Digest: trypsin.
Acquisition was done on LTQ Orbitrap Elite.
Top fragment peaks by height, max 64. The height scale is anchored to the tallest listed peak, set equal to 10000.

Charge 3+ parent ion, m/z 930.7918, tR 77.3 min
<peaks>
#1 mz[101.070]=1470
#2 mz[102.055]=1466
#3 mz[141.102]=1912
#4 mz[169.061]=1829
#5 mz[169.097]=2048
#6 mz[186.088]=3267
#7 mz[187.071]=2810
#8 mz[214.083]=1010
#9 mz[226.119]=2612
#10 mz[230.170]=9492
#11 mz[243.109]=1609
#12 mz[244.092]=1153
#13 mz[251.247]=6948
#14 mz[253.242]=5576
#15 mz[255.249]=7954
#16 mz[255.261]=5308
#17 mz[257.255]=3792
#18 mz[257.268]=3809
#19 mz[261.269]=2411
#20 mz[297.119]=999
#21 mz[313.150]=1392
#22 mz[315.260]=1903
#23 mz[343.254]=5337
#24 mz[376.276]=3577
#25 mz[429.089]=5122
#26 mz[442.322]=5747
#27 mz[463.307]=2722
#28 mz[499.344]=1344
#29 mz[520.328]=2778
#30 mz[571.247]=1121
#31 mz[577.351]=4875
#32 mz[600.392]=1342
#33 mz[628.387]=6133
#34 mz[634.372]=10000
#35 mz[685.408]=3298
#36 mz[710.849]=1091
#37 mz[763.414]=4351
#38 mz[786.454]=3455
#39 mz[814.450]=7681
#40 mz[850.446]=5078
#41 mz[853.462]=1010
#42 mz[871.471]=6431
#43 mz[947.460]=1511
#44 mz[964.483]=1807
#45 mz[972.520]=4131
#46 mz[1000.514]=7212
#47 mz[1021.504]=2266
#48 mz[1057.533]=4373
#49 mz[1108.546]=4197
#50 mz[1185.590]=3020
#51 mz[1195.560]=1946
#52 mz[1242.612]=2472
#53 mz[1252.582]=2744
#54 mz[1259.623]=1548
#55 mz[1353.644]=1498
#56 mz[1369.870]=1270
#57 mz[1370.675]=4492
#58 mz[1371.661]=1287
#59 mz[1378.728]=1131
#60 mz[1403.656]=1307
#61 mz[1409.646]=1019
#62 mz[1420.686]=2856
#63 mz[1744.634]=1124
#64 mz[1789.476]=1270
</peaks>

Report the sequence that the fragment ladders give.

Precursor: m/z 930.7918; charge: 3+; neutral mass: 2789.354 Da.

y series | from C-terminus | start H2O + H+ (19.018):
y1 376.276: +357.258 = K(+229.16)
y2 463.307: +87.031 = S
y3 520.328: +57.021 = G
y4 577.351: +57.023 = G
y5 634.372: +57.021 = G
y6 763.414: +129.042 = E
y7 850.446: +87.032 = S
y8 964.483: +114.037 = N
y9 1021.504: +57.021 = G
y10 1108.546: +87.042 = S
y 1420.686: +312.140 = an unread stretch
From the last y ion up to MH+: 1369.67 = an unread stretch

Series: b; read from: N-terminus; start: a proton (1.007):
b1 343.254: +342.247 = L/I with the terminal +229.16
b2 442.322: +99.068 = V
b3 499.344: +57.022 = G
b4 628.387: +129.043 = E
b5 685.408: +57.021 = G
b6 814.450: +129.042 = E
b7 871.471: +57.021 = G
b8 1000.514: +129.043 = E
b9 1057.533: +57.019 = G
b10 1185.590: +128.057 = Q
b11 1242.612: +57.022 = G
b12 1370.675: +128.063 = Q

What the steps support is [+229.1629]-LVGEGEGEGQGQ{312.140}SGNSEGGGSK[+229.1629]; they leave the rest open. L = Leu or Ile.

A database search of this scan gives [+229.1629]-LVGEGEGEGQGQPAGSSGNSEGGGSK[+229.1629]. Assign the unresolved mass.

PAGS accounts for the 312.140 gap (calc. 312.143).
Calculated mass 2789.347 Da; observed 2789.354 Da.

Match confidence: 99%
Explained peaks:
ion	m/z
y1	376.276
y2	463.307
y3	520.328
y4	577.351
y5	634.372
y6	763.414
y7	850.446
y8	964.483
y9	1021.504
y10	1108.546
y14	1420.686
y14++	710.849
b1	343.254
b2	442.322
b3	499.344
b4	628.387
b5	685.408
b6	814.450
b7	871.471
b8	1000.514
b9	1057.533
b10	1185.590
b11	1242.612
b12	1370.675
y8-NH3	947.460
y14-NH3	1403.656
b7-H2O	853.462
b12-NH3	1353.644
a1	315.260
a4	600.392
a6	786.454
a8	972.520
internal PA-CO	141.102
internal GE-H2O	169.061
internal PA	169.097
internal GQ	186.088
internal GE	187.071
internal QP	226.119
internal GQG	243.109
internal GEG	244.092
internal PAGS	313.150
imm. Q	101.070
imm. E	102.055
tag ion	230.170